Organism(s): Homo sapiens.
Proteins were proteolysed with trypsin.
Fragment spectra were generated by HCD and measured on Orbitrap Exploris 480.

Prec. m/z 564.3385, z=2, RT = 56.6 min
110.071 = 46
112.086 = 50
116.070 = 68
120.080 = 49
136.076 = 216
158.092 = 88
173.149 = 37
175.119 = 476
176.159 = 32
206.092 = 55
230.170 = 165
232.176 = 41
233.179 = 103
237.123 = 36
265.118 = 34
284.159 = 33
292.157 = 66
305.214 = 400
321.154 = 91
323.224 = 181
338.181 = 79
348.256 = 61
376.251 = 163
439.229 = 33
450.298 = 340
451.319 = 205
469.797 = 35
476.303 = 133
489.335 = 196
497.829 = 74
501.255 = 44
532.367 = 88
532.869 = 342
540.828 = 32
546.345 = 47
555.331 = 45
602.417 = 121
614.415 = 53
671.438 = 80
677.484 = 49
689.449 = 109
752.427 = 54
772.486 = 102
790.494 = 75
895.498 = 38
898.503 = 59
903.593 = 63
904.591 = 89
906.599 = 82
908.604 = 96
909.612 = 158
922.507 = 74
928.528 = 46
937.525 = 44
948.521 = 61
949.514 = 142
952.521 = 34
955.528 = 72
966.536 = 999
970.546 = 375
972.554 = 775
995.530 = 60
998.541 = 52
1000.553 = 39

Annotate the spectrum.
175.119 = y1 +R | 338.181 = y2 +Y | 439.229 = y3 +T | 752.427 = y6 +ILS | 376.251 = b1 +(+304.21)-A | 489.335 = b2 +I | 602.417 = b3 +L | 689.449 = b4 +S | 790.494 = b5 +T | 158.092 = y1-NH3 | 321.154 = y2-NH3 | 671.438 = b4-H2O | 772.486 = b5-H2O | 348.256 = a1 | 555.331 = precursor-H2O++ | 112.086 = Imm-R-NH3 | 136.076 = Imm-Y | 305.214 = intact tag

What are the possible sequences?
#1 (+304.21)-AILSTYR 0.99

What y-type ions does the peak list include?
y1, y2, y3 and y6.